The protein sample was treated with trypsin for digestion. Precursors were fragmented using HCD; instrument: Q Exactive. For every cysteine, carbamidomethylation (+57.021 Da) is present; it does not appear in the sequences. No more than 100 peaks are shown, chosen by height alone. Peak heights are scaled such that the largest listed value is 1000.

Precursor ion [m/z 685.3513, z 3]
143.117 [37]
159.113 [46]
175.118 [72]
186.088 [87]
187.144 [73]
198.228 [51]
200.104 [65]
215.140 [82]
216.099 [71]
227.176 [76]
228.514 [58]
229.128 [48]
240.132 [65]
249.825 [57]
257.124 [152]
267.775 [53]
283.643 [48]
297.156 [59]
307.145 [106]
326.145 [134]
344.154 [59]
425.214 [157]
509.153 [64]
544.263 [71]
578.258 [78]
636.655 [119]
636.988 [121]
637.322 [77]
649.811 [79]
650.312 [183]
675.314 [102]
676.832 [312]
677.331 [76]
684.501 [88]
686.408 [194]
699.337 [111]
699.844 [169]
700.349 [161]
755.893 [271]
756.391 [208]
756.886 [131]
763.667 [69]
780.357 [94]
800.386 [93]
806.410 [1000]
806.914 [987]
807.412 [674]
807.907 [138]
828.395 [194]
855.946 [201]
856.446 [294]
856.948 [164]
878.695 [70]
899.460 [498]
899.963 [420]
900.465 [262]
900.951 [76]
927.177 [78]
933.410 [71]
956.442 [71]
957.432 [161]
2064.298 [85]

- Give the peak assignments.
  y1 = 175.12; internal-GQ = 186.09; internal-TI-CO = 187.14; internal-AQ = 200.10; internal-TI = 215.14; internal-QS = 216.10; a3 = 229.13; b3 = 257.12; b4-H2O = 326.15; b4 = 344.15; y3 = 425.21; b6 = 544.26; y10^2 = 649.81; y11^2 = 699.34; y11^2 13C = 699.84; y11^2 13C2 = 700.35; y12^2 = 755.89; y12^2 13C = 756.39; y12^2 13C2 = 756.89; y6 = 780.36; y13^2 = 806.41; y13^2 13C = 806.91; y13^2 13C2 = 807.41; y13^2 13C3 = 807.91; y14^2 = 855.95; y14^2 13C = 856.45; y14^2 13C2 = 856.95; y15^2 = 899.46; y15^2 13C = 899.96; y15^2 13C2 = 900.47

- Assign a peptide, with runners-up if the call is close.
  AGQSVTIVAQYRPEEYSR
Estimated probability: 0.99

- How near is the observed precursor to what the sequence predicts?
  Taking 685.3482 as the calculated m/z, the error equals +4.5 ppm.